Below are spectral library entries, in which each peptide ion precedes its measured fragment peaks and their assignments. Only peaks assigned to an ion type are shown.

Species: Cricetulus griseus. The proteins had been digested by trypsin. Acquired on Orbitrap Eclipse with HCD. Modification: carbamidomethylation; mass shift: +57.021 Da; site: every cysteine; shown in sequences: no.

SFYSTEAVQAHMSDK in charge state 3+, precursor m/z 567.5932
147.113 6 y1
171.077 3 internal ST-H2O
189.087 4 internal ST
200.140 3 internal VQ-CO
201.087 3 internal EA
203.103 3 internal TE-CO
207.113 100 a2
223.108 7 internal YS-CO
228.134 3 internal VQ
231.098 6 internal TE
235.108 26 b2
251.103 6 internal YS
300.119 4 internal STE-H2O
302.135 5 internal TEA
318.130 3 internal STE
349.172 9 y3
389.167 6 internal STEA
398.172 3 b3
458.222 3 y8^2+
480.213 9 y4
493.740 7 y9^2+
549.257 5 y10-H2O^2+
558.262 6 y10^2+
599.780 7 y11-H2O^2+
608.786 16 y11^2+
617.271 11 y5
643.296 4 y12-H2O^2+
652.301 23 y12^2+
688.308 16 y6
724.827 3 y13-H2O^2+
733.833 21 y13^2+
799.341 7 y7-NH3
816.367 23 y7
915.435 18 y8
986.471 20 y9
1115.514 9 y10
1216.560 5 y11
Assignment confidence: high, 99%

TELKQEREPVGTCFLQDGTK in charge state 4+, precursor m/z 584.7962
203.103 14 a2
231.098 27 b2
305.183 28 y3
420.210 30 y4
530.259 25 y5-H2O
531.243 36 y5-NH3
548.269 75 y5
605.824 28 b10^2+
613.301 19 y11^2+
634.336 37 b11^2+
661.352 100 y6
675.854 68 b12-H2O^2+
684.861 39 b12^2+
756.369 19 b13-NH3^2+
764.875 52 b13^2+
795.390 36 y14-H2O^2+
804.400 22 y14^2+
808.421 83 y7
838.410 23 b14^2+
Assignment confidence: high, 99%

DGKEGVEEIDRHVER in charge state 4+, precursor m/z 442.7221
175.119 62 y1
348.700 34 y5^2+
406.213 29 y6^2+
462.755 64 y7^2+
487.215 36 b5
518.269 21 y8-H2O^2+
527.277 96 y8^2+
582.793 61 y9-H2O^2+
586.285 24 b6
591.798 100 y9^2+
Assignment confidence: high, 99%